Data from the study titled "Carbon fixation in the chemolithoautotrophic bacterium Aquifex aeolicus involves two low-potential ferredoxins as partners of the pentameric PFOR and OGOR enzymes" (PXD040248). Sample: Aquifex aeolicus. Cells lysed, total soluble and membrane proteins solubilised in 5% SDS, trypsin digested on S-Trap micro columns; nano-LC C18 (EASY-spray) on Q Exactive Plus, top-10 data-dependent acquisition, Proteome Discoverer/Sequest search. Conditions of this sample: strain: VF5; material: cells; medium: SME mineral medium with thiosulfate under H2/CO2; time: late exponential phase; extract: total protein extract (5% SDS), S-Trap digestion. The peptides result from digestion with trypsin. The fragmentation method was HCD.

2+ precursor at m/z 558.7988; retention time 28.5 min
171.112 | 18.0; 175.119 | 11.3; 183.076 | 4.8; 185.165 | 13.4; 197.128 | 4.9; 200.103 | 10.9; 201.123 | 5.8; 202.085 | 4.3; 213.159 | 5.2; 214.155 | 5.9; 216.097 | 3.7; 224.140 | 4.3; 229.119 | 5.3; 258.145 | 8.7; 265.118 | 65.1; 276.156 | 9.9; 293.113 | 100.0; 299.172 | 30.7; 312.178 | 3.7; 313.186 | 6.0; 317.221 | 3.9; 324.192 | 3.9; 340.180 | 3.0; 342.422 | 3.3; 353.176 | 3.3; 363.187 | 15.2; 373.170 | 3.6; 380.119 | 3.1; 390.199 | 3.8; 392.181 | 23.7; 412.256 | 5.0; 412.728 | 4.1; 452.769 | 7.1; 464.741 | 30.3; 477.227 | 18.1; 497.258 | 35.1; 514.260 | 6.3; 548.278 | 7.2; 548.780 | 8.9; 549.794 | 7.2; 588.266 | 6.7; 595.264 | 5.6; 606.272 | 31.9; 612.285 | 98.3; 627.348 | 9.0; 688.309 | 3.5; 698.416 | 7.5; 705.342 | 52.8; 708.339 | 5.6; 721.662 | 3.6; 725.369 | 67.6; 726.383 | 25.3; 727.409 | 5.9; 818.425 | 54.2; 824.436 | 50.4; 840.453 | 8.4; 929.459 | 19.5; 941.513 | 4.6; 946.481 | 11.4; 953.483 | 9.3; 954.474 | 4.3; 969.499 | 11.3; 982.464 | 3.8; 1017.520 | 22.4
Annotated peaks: b2 = 171.112, y2-H2O = 258.145, y2 = 276.156, b3 = 299.172, int. AQL = 313.186, y6²⁺ = 353.176, y3 = 363.187, b4 = 412.256, y8-H2O²⁺ = 464.741, y4 = 477.227, precursor-H2O²⁺ = 549.794, y5-H2O = 588.266, y5 = 606.272, y6-NH3 = 688.309, y6 = 705.342, y7 = 818.425, y8-NH3 = 929.459, y8 = 946.481, y9 = 1017.520
Peptide call: VAQLVENSEK - very strong, 99%
PTMs: none
Bonds covered: 8 of 9
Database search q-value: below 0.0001
Protein: Isoleucine--tRNA ligase (ileS, O66651)
Position in protein: 512-521
Taxon: Aquifex aeolicus
Precursor neutral mass: 1115.583 Da
Probable second peptide in the scan: RVEELVNEK (2+), giving y3 = 390.199, b4 = 514.260, b5 = 627.348, b7 = 840.453, b8 = 969.499